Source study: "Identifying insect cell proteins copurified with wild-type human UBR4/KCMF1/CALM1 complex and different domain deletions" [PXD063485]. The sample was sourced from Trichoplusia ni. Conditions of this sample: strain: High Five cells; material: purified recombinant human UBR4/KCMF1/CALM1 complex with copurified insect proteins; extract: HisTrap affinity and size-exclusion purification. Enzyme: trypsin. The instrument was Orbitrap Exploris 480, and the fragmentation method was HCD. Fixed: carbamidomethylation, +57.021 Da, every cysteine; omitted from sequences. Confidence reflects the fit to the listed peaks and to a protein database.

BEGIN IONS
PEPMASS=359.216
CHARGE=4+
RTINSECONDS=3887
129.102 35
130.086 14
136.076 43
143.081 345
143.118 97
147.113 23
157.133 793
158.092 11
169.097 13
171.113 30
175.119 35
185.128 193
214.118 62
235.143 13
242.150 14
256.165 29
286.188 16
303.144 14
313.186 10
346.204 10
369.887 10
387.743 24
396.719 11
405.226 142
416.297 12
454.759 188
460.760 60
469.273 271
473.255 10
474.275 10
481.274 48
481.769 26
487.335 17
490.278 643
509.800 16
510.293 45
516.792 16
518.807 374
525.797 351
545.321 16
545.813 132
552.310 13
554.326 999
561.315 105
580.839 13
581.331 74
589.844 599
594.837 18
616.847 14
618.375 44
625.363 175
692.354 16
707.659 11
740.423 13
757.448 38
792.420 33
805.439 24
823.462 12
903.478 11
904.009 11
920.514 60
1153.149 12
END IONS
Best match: ALAAAVYRMALRK (confidence 99%)
PTMs: none | Chemical formula: C64H112N20O15S | Matched intensity: 81% | Bonds covered: 10 of 12 | Protein: E3 ubiquitin-protein ligase (LOC113500132, A0A7E5W7Z3) | Position in protein: 596-608 | Protein's organism: Trichoplusia ni | Precursor neutral mass: 1432.835 Da | Order not fixed by the main ion series: A1-L2, L11-R12
Explained peaks: y1 (147.113) | y3 (416.297) | y4 (487.335) | y5 (618.375) | y6^2 (387.743) | y7^2 (469.273) | y7^3 (313.186) | y8^2 (518.807) | y8^3 (346.204) | y9^2 (554.326) | y9^3 (369.887) | y10^2 (589.844) | y11^2 (625.363) | b2 (185.128) | b3 (256.165) | y1-H2O (129.102) | y1-NH3 (130.086) | y2-NH3 (286.188) | y6-NH3 (757.448) | y7-NH3 (920.514) | y7-NH3^2 (460.760) | y8-NH3^2 (510.293) | y9-NH3^2 (545.813) | y10-NH3^2 (581.331) | y11-NH3^2 (616.847) | a2 (157.133) | int(AA) (143.081) | int(AV-CO) (143.118) | int(AV) (171.113) | int(AAA) (214.118) | int(AAV) (242.150) | int(AVYR) (490.278) | Y immonium (136.076)